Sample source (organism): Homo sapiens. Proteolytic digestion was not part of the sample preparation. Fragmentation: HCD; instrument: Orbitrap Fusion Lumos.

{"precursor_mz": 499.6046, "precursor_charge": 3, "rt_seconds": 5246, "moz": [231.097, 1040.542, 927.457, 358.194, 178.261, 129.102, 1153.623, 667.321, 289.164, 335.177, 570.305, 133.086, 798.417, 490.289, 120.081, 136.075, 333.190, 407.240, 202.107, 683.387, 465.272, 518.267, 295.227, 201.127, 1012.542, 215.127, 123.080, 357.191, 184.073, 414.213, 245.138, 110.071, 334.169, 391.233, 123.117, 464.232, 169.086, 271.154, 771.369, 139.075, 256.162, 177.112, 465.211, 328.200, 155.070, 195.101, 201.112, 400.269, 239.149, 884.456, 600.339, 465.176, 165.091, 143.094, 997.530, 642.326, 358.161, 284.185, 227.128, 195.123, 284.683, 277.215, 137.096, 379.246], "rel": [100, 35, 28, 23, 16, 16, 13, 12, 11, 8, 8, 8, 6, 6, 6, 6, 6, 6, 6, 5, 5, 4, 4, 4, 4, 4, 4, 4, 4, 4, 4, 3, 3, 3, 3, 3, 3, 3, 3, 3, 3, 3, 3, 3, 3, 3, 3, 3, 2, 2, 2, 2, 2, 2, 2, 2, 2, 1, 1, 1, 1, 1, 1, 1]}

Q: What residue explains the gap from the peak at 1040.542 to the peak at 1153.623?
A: The step is 113.081; leucine or isoleucine (L/I) has residue mass 113.084 and matches it.

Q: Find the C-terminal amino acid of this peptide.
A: Aspartate, i.e. D.

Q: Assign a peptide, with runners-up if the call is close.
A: GVIHYIDELLIPD
Reliability: almost certain, 99%
Also possible: none

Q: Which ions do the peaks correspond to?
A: imm(H) (110.07), a2 (129.10), imm(Y) (136.08), y2 (231.10), b6-H2O²⁺ (333.19), internal IDE (358.16), a4 (379.25), b4 (407.24), internal IHY (414.21), b8²⁺ (464.23), b5 (570.31), b6 (683.39), b7 (798.42), b8 (927.46), a9 (1012.54), b9 (1040.54), b10 (1153.62)